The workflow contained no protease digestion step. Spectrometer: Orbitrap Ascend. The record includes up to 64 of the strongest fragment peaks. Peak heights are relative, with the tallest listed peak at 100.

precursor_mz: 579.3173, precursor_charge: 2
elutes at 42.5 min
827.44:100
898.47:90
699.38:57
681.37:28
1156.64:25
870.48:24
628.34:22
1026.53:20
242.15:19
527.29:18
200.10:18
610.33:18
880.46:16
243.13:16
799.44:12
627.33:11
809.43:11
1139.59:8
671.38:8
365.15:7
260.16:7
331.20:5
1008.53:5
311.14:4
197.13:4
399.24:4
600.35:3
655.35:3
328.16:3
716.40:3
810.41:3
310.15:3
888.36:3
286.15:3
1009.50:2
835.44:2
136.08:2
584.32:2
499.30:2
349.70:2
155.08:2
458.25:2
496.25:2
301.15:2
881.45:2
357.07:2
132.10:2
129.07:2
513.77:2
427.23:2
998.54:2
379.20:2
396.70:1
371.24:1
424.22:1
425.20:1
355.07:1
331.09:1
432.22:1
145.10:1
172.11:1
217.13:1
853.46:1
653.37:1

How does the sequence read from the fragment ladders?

Precursor m/z 579.3173, charge 2+, neutral mass 1156.620 Da.

y series, C-terminal end first, starting from the mass of water plus a proton (19.018):
y1 132.10: +113.08 = L/I
y2 260.16: +128.06 = Q
y3 331.20: +71.04 = A
Delta (MH+ - last y): 826.43 = a gap of unknown composition

b series, N-terminal end first, starting from the mass of a proton (1.007):
b2 286.15: +285.14 = a gap that fits E + R, or V + W (order open)
b3 399.24: +113.09 = L/I
b4 527.29: +128.05 = Q
b5 628.34: +101.05 = T
b6 699.38: +71.04 = A
b7 827.44: +128.06 = Q
b8 898.47: +71.03 = A
b9 1026.53: +128.06 = Q
MH+ - H2O - last b ion: 113.09 = L/I

Result: {285.14}LQTAQAQL, incomplete where a mass is shown. L is written for L/I.

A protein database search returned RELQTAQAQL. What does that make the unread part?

285.14: RE, 285.144 by calculation
The whole peptide comes to 1156.620 Da, against 1156.620 measured.

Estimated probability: 99%
Peak labels: 827.44 b7; 898.47 b8; 699.38 b6; 681.37 b6-H2O; 870.48 a8; 628.34 b5; 1026.53 b9; 242.15 y2-H2O; 527.29 b4; 200.10 internal AQ; 610.33 b5-H2O; 880.46 b8-H2O; 243.13 y2-NH3; 799.44 a7; 809.43 b7-H2O; 671.38 a6; 260.16 y2; 331.20 y3; 1008.53 b9-H2O; 399.24 b3; 600.35 a5; 328.16 internal QAQ; 810.41 b7-NH3; 286.15 b2; 1009.50 b9-NH3; 499.30 a4; 301.15 internal QTA; 881.45 b8-NH3; 132.10 y1; 513.77 b9²⁺; 998.54 a9; 371.24 a3; 172.11 internal AQ-CO